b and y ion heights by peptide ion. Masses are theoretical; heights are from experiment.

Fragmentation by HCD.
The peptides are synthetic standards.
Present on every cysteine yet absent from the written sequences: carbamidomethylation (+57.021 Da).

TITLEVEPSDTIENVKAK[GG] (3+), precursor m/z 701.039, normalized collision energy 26
1. [658.3463,100%] y11(2+)
2. [802.4418,79%] y6
3. [215.1390,76%] b2
4. [943.9889,49%] y16(2+)
5. [673.3992,45%] y5
6. [1315.6852,45%] y11
7. [460.2878,37%] y3
8. [316.1867,29%] b3
9. [836.9230,29%] y14(2+)
10. [893.4651,23%] y15(2+)
11. [722.8676,22%] y12(2+)
12. [772.4017,20%] y13(2+)
13. [332.1928,19%] y2
14. [559.3562,16%] y4
15. [786.4244,16%] b7
16. [915.5258,15%] y7
17. [261.1557,14%] y1
18. [558.3134,12%] b5
19. [657.3818,12%] b6
20. [1186.5837,10%] b11
21. [1016.5735,8%] y8
22. [1444.7278,8%] y12
23. [429.2708,7%] b4
24. [1085.5361,5%] b10
25. [1131.6005,5%] y9
26. [401.7245,3%] y6(2+)
27. [458.2665,3%] y7(2+)
28. [1218.6324,3%] y10
29. [1299.6678,3%] b12
30. [508.7904,2%] y8(2+)
31. [566.3038,2%] y9(2+)
32. [609.8199,1%] y10(2+)
33. [885.4620,1%] b16(2+)
34. [1543.7963,1%] y13

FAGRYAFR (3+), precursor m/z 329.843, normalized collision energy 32
1. [420.7274,100%] y7(2+)
2. [175.1190,78%] y1
3. [556.2878,51%] y4
4. [385.2088,39%] y6(2+)
5. [393.2245,23%] y3
6. [322.1874,15%] y2
7. [666.3358,11%] b6
8. [595.2987,5%] b5
9. [219.1128,3%] b2
10. [356.6981,2%] y5(2+)

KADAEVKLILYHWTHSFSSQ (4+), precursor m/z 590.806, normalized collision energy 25
1. [147.0764,100%] y1
2. [709.7056,50%] b18(3+)
3. [615.9930,42%] y15(3+)
4. [738.7162,42%] b19(3+)
5. [234.1084,33%] y2
6. [515.2460,25%] b5
7. [744.7076,25%] y19(3+)
8. [461.2661,17%] b12(3+)
9. [631.6721,17%] b16(3+)
10. [680.6949,17%] b17(3+)
11. [321.1405,8%] y3
12. [614.3144,8%] b6
13. [691.3956,8%] b12(2+)
14. [721.0286,8%] y18(3+)
15. [809.9042,8%] y13(2+)

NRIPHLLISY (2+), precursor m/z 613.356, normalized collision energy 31
1. [422.7612,100%] b7(2+)
2. [366.2192,94%] b6(2+)
3. [309.6772,39%] b5(2+)
4. [479.3033,26%] b8(2+)
5. [618.3470,19%] b5
6. [269.1132,15%] y2
7. [731.4311,13%] b6
8. [844.5152,13%] b7
9. [522.8193,11%] b9(2+)
10. [384.2354,6%] b3
11. [182.0812,4%] y1
12. [957.5992,4%] b8
13. [382.1973,3%] y3
14. [271.1513,2%] b2
15. [481.2881,2%] b4
16. [842.4771,2%] y7
17. [495.2813,1%] y4

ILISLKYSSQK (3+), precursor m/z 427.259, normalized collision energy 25
1. [527.3006,100%] y9(2+)
2. [583.8426,47%] y10(2+)
3. [470.7585,36%] y8(2+)
4. [227.1754,29%] b2
5. [612.2988,8%] y5
6. [940.5098,7%] y8
7. [427.2425,6%] y7(2+)
8. [147.1128,5%] y1
9. [449.2354,4%] y4
10. [740.3937,4%] y6
11. [370.7005,3%] y6(2+)
12. [853.4778,3%] y7
13. [362.2034,1%] y3

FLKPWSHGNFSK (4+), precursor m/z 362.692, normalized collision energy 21
1. [530.2540,100%] y9(2+)
2. [434.2314,40%] y11(3+)
3. [396.5367,23%] y10(3+)
4. [534.2747,6%] b9(2+)
5. [776.3686,6%] y7
6. [353.8384,4%] y9(3+)
7. [481.7276,4%] y8(2+)
8. [552.2776,4%] y5
9. [594.3015,4%] y10(2+)
10. [147.1128,3%] y1
11. [234.1448,3%] y2
12. [299.4974,3%] b7(3+)
13. [381.2133,3%] y3
14. [388.6879,3%] y7(2+)
15. [607.8089,3%] b10(2+)
16. [356.5189,2%] b9(3+)
17. [689.3365,2%] y6
18. [261.1598,1%] b2
19. [345.1719,1%] y6(2+)
20. [495.2562,1%] y4
21. [962.4479,1%] y8

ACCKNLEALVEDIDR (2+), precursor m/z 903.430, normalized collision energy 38
1. [175.1190,100%] y1
2. [403.2299,80%] y3
3. [930.4891,79%] y8
4. [1286.6587,79%] y11
5. [1059.5317,78%] y9
6. [1172.6157,67%] y10
7. [232.0750,43%] b2
8. [518.2569,35%] y4
9. [859.4520,33%] y7
10. [746.3679,32%] y6
11. [647.2995,24%] y5
12. [634.2436,20%] b5
13. [392.1057,19%] b3
14. [1414.7537,16%] y12
15. [290.1459,14%] y2
16. [520.2006,5%] b4
17. [702.3183,5%] b12(2+)
18. [707.8804,4%] y12(2+)

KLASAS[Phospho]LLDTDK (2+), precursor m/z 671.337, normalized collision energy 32
1. [363.1874,100%] y3
2. [478.2144,83%] y4
3. [147.1128,72%] y1
4. [1100.4871,62%] y10
5. [262.1397,52%] y2
6. [242.1863,48%] b2
7. [591.2985,48%] y5
8. [313.2234,31%] b3
9. [704.3825,31%] y6
10. [1029.4500,31%] y9
11. [979.4860,24%] b9
12. [1213.5712,21%] y11
13. [400.2554,17%] b4
14. [1195.5607,17%] b11
15. [471.2926,14%] b5
16. [871.3809,14%] y7
17. [864.4590,10%] b8
18. [1080.5337,7%] b10

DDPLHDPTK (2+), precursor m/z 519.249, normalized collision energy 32
1. [404.2216,100%] y7(2+)
2. [345.2133,76%] y3
3. [597.2991,35%] y5
4. [693.2839,28%] b6
5. [807.4359,28%] y7
6. [147.1128,17%] y1
7. [710.3832,14%] y6
8. [460.2402,12%] y4
9. [328.1139,11%] b3
10. [461.7351,11%] y8(2+)
11. [231.0612,10%] b2
12. [578.2569,10%] b5
13. [248.1605,8%] y2
14. [299.1532,6%] y5(2+)
15. [355.6952,3%] y6(2+)
16. [891.3843,3%] b8
17. [441.1980,2%] b4

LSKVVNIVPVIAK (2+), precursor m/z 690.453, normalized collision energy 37
1. [527.3552,100%] y5
2. [428.2867,38%] b4
3. [218.1499,30%] y2
4. [626.4236,23%] y6
5. [853.5505,23%] y8
6. [331.2340,22%] y3
7. [952.6190,21%] y9
8. [147.1128,18%] y1
9. [329.2183,12%] b3
10. [754.4822,9%] b7
11. [1051.6874,9%] y10
12. [201.1234,6%] b2
13. [739.5076,6%] y7
14. [427.2789,5%] y8(2+)
15. [525.3395,5%] b10(2+)
16. [641.3981,5%] b6
17. [590.3948,4%] y11(2+)
18. [1049.6718,4%] b10
19. [633.9108,2%] y12(2+)
20. [377.7447,1%] b7(2+)
21. [475.8053,1%] b9(2+)

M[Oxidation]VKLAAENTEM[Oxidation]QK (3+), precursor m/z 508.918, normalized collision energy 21
1. [551.2494,100%] y4
2. [652.2971,100%] y5
3. [766.3400,100%] y6
4. [380.2071,87%] b7(2+)
5. [759.4069,80%] b7
6. [630.3643,73%] b6
7. [437.2286,53%] b8(2+)
8. [383.6736,47%] y6(2+)
9. [422.2068,40%] y3
10. [487.7524,40%] b9(2+)
11. [315.6858,33%] b6(2+)
12. [326.6522,33%] y5(2+)
13. [559.3272,33%] b5
14. [639.8215,27%] y11(2+)
15. [448.1949,20%] y7(2+)
16. [873.4499,20%] b8
17. [147.1128,13%] y1
18. [247.1111,13%] b2
19. [275.1714,13%] y2
20. [895.3826,13%] y7
21. [483.7135,7%] y8(2+)
22. [689.8207,7%] b12(2+)